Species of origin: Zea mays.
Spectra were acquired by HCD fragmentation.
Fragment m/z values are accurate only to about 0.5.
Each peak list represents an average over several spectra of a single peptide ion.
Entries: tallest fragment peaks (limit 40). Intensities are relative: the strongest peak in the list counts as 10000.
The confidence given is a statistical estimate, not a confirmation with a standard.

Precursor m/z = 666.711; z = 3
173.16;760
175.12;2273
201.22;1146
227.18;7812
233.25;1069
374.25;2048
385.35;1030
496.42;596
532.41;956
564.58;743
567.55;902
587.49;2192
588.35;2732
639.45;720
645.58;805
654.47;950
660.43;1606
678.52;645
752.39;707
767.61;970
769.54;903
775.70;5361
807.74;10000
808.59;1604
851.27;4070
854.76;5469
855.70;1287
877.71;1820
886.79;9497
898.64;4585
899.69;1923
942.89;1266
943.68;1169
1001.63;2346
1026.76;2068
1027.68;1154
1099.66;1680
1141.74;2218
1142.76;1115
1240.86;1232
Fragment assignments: 587.49 [y5], 898.64 [y8], 1026.76 [y9], 1141.74 [y10], 1240.86 [y11], 807.74 [y14^2], 851.27 [y15^2], 886.79 [y16^2], 942.89 [y17^2], 227.18 [b2], 385.35 [b4], 877.71 [y16-H2O^2], 899.69 [y8 13C], 1027.68 [y9 13C], 1142.76 [y10 13C]
Hits:
#1 LLASPEM(+15.99)VDKPVDTILLK | 0.99
Modified residues: oxidation on M7 | Elemental formula: C90H156N20O28S | Intensity explained: 57% | Backbone bonds with an ion: 9 of 17